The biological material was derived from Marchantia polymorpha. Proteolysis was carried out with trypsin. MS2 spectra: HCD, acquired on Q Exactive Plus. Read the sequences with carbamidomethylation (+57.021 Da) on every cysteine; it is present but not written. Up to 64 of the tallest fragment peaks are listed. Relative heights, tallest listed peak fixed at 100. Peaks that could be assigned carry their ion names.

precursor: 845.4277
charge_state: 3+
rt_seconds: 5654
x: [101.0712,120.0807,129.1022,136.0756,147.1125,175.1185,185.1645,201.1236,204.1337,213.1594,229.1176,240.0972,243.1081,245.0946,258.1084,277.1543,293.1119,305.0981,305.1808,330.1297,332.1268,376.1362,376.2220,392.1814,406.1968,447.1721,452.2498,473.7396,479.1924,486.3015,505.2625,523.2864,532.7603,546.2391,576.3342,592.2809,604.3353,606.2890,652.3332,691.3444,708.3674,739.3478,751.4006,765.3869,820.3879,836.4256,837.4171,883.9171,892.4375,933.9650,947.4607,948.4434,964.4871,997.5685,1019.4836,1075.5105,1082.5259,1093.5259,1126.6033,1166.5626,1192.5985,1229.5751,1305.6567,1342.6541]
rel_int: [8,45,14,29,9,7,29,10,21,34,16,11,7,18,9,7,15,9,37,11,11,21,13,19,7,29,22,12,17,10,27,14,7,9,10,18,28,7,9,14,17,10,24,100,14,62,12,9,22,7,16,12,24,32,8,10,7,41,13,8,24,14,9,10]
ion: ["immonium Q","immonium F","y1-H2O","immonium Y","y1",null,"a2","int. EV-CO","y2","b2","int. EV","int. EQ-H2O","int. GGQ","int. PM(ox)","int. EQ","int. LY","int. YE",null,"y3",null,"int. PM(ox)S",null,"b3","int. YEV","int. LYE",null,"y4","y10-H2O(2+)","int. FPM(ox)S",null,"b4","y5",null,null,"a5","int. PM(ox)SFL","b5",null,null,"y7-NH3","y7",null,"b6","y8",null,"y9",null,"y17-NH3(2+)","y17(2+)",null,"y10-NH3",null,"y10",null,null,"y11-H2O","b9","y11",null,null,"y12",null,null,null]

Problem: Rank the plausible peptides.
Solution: VLYEVFPM(ox)SFLVEQAGGQAFTGK 99%

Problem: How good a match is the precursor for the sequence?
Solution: theoretical_mz=845.4260; error=+2.0 ppm.

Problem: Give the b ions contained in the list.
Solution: b2, b3, b4, b5, b6 and b9.

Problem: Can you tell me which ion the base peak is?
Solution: m/z 765.3869 is due to y8, that is, the last 8 residues (GGQAFTGK), charge 1+.

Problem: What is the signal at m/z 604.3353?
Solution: m/z 604.3353 is b5: the first 5 residues (VLYEV), charge 1+.